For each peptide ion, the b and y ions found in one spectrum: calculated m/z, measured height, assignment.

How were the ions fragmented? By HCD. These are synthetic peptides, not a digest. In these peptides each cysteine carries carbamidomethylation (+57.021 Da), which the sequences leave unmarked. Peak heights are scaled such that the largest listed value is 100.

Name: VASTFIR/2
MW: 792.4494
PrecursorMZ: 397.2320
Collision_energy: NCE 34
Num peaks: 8
171.113 15 b2+
175.119 100 y1+
258.145 9 b3+
288.203 12 y2+
435.271 16 y3+
536.319 6 y4+
623.351 47 y5+
694.388 32 y6+

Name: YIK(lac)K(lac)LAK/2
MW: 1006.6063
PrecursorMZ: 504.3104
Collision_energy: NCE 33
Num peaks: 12
147.113 20 y1+
218.150 17 y2+
277.155 7 b2+
331.234 17 y3+
366.237 4 y5++
422.779 9 y6++
431.258 1 b6++
477.271 8 b3+
531.350 25 y4+
677.387 4 b4+
731.466 100 y5+
844.550 25 y6+

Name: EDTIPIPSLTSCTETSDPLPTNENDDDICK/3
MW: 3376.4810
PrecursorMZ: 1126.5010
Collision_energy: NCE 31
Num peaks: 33
147.113 20 y1+
245.077 22 b2+
307.143 25 y2+
346.124 47 b3+
420.228 11 y3+
440.179 1 y7++
459.209 30 b4+
535.254 8 y4+
556.261 30 b5+
650.281 5 y5+
660.772 100 y11++
669.345 23 b6+
717.314 1 y12++
765.308 5 y6+
765.841 8 y13++
766.398 1 b7+
853.430 1 b8+
879.351 8 y7+
966.514 3 b9+
1008.394 5 y8+
1032.439 2 y18++
1122.437 11 y9+
1155.970 2 y20++
1223.484 8 y10+
1306.552 1 y23++
1320.537 40 y11+
1355.079 15 y24++
1411.621 5 y25++
1460.147 6 y26++
1530.674 10 y13+
1645.701 1 y14+
1732.733 2 y15+
1833.781 1 y16+

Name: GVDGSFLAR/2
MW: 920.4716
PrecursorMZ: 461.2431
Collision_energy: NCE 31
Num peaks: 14
157.097 56 b2+
175.119 23 y1+
246.156 10 y2+
253.658 1 y4++
272.124 11 b3+
359.240 11 y3+
383.198 2 y7++
416.178 2 b5+
432.732 1 y8++
506.309 17 y4+
593.341 12 y5+
650.362 47 y6+
747.367 12 b8+
765.389 100 y7+

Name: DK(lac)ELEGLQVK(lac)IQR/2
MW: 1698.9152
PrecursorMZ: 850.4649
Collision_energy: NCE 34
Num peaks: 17
175.119 41 y1+
303.178 21 y2+
316.150 73 b2+
416.262 22 y3+
445.193 81 b3+
558.277 6 b4+
616.378 30 y4+
687.320 3 b5+
715.446 24 y5+
744.341 6 b6+
843.505 38 y6+
857.425 3 b7+
956.589 17 y7+
1013.610 100 y8+
1142.653 71 y9+
1255.737 38 y10+
1384.779 33 y11+

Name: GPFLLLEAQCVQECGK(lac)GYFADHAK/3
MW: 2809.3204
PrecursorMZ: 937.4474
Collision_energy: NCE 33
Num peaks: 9
147.113 12 y1+
155.081 31 b2+
302.150 100 b3+
415.234 82 b4+
426.206 3 y7++
528.318 47 b5+
641.402 7 b6+
688.341 10 y6+
770.445 3 b7+

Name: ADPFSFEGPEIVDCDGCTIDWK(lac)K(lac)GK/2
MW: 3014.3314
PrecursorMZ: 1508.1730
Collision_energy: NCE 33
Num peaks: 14
187.071 13 b2+
204.134 22 y2+
284.124 53 b3+
404.250 100 y3+
431.193 15 b4+
518.225 15 b5+
604.366 71 y4+
665.293 28 b6+
790.446 67 y5+
794.336 15 b7+
851.357 20 b8+
905.473 62 y6+
1018.557 17 y7+
1119.604 17 y8+

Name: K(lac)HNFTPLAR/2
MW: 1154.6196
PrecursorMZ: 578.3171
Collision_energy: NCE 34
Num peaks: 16
175.119 15 y1+
246.156 2 y2+
338.182 69 b2+
359.240 1 y3+
399.201 1 b6++
452.225 9 b3+
456.293 19 y4+
478.259 42 y8++
557.341 13 y5+
599.294 3 b4+
700.341 3 b5+
704.409 32 y6+
797.394 1 b6+
818.452 100 y7+
955.511 9 y8+
981.515 1 b8+

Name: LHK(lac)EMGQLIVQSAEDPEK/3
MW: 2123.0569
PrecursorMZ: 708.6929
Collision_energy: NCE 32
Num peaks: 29
147.113 40 y1+
187.108 10 y3++
251.150 8 b2+
373.208 100 y3+
388.177 8 y7++
448.718 13 b7++
451.266 15 b3+
488.235 17 y4+
501.741 18 y9++
505.260 26 b8++
558.283 9 y10++
561.802 5 b9++
580.309 17 b4+
617.278 25 y5+
688.315 9 y6+
707.365 7 y13++
711.349 16 b5+
718.882 3 b12++
768.371 10 b6+
775.347 75 y7+
876.435 3 b15++
896.429 79 b7+
903.405 32 y8+
989.483 26 b17++
1002.474 78 y9+
1009.514 93 b8+
1115.558 6 y10+
1122.598 32 b9+
1228.642 3 y11+

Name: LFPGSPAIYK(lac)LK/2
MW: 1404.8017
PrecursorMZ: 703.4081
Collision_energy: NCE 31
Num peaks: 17
147.113 52 y1+
260.197 13 y2+
261.160 19 b2+
415.234 17 b4+
452.779 27 y7++
460.313 26 y3+
496.295 5 y8++
573.332 78 y10++
623.376 35 y4+
646.866 12 y11++
670.356 1 b7+
736.460 20 y5+
807.497 22 y6+
904.550 100 y7+
991.582 19 y8+
1048.604 42 y9+
1145.656 62 y10+

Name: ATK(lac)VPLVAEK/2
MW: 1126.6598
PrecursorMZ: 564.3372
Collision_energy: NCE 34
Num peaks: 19
147.113 5 y1+
173.092 6 b2+
276.155 4 y2+
285.168 1 b5++
328.703 2 y6++
347.193 17 y3+
373.208 17 b3+
446.261 12 y4+
472.277 3 b4+
478.295 1 y8++
528.819 2 y9++
559.345 3 y5+
569.329 1 b5+
656.398 100 y6+
682.413 1 b6+
755.466 33 y7+
781.482 1 b7+
955.582 12 y8+
1056.630 1 y9+

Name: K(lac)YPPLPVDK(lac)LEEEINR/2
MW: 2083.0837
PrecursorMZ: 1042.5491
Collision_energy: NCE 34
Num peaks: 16
175.119 33 y1+
364.187 7 b2+
461.239 6 b3+
531.289 5 y4+
707.365 13 y11++
763.907 3 y12++
789.374 8 y6+
812.433 5 y13++
860.959 100 y14++
902.458 8 y7+
1102.574 19 y8+
1217.601 17 y9+
1413.722 60 y11+
1526.806 5 y12+
1623.859 10 y13+
1720.912 17 y14+

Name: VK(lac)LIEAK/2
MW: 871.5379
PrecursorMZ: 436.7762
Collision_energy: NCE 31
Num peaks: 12
147.113 33 y1+
218.150 65 y2+
300.192 65 b2+
347.193 33 y3+
387.242 17 y6++
413.276 19 b3+
460.277 32 y4+
526.360 6 b4+
573.361 100 y5+
655.403 3 b5+
726.440 1 b6+
773.477 61 y6+

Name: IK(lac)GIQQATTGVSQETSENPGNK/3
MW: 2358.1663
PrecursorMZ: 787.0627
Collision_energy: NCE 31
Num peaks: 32
131.081 4 y2++
147.113 38 y1+
261.156 27 y2+
306.689 4 b5++
314.207 16 b2+
318.177 9 y3+
370.719 2 b6++
371.229 33 b3+
373.177 11 y7++
406.237 9 b7++
415.230 100 y4+
456.761 31 b8++
529.273 20 y5+
552.252 19 y10++
595.768 1 y11++
612.372 13 b5+
628.846 3 b12++
645.302 3 y12++
658.315 6 y6+
740.430 9 b6+
757.396 9 b14++
807.920 7 b15++
810.379 1 y16++
811.467 10 b7+
846.395 10 y8+
938.438 3 y18++
975.438 39 y9+
1013.563 2 b9+
1103.496 20 y10+
1169.652 2 b11+
1190.528 32 y11+
1346.618 8 y13+